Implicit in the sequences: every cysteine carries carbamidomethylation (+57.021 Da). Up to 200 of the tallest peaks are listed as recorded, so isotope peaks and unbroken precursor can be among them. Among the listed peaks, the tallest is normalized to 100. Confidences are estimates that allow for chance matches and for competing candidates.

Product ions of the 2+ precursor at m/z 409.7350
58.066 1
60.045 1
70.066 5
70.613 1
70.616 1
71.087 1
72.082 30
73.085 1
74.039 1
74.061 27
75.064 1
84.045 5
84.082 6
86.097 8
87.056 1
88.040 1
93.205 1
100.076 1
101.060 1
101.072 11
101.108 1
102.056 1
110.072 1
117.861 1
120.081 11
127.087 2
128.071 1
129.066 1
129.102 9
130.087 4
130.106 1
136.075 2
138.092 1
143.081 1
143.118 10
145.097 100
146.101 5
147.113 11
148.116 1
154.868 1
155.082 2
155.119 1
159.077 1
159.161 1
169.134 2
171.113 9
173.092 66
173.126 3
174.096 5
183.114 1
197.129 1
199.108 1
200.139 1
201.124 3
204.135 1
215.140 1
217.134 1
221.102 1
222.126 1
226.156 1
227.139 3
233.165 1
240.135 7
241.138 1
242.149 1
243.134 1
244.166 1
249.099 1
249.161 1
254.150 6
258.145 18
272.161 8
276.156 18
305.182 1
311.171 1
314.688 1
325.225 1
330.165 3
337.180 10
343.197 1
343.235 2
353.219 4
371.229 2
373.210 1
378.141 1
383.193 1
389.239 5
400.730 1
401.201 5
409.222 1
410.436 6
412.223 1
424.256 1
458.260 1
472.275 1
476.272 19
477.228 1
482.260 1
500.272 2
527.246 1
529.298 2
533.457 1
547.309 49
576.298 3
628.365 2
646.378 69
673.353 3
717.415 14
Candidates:
#1 TAVASIEK	near certain
Modified residues: none
Precursor mass error: +1.1 ppm
Bond coverage: 7 of 7
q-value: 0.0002
Protein match: DUF2911 domain-containing protein (SAMN05444388_11577, A0A1M5V0K1)
Position in protein: 179-186
Neutral mass: 817.455 Da
Order taken from the database: none
Assignments: 147.11 is y1 | 276.16 is y2 | 389.24 is y3 | 476.27 is y4 | 547.31 is y5 | 646.38 is y6 | 717.42 is y7 | 173.09 is b2 | 272.16 is b3 | 343.20 is b4 | 129.10 is y1-H2O | 130.09 is y1-NH3 | 258.15 is y2-H2O | 371.23 is y3-H2O | 458.26 is y4-H2O | 529.30 is y5-H2O | 628.37 is y6-H2O | 314.69 is y6-H2O^2 | 155.08 is b2-H2O | 254.15 is b3-H2O | 412.22 is b5-H2O | 74.06 is a1 | 145.10 is a2 | 244.17 is a3 | 400.73 is p-H2O^2 | 143.12 is int. AV-CO | 159.08 is int. AS | 171.11 is int. AV | 183.11 is int. SI-H2O | 201.12 is int. SI | 215.14 is int. IE-CO | 242.15 is int. AVA | 243.13 is int. IE | 330.17 is int. SIE | 401.20 is int. ASIE | 60.05 is imm. S | 72.08 is imm. V | 84.05 is imm. E-H2O | 84.08 is imm. K-NH3 | 86.10 is imm. L/I | 101.11 is imm. K | 102.06 is imm. E | 73.09 is imm. V+i | 75.06 is a1+i | 130.11 is y1-H2O+i | 146.10 is a2+i | 148.12 is y1+i | 174.10 is b2+i

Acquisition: Taxon: Flavobacterium johnsoniae. Sample conditions: strain: CJ1827 (streptomycin-resistant derivative of ATCC 17061); material: cell lysate; medium: Casitone Yeast Extract (CYE); extract: anti-GFP co-immunoprecipitation after DSSO cross-linking. The protease here was trypsin. Instrument = Q Exactive Plus. Fragment peaks have been charge-reduced to 1+ wherever their charge could be determined.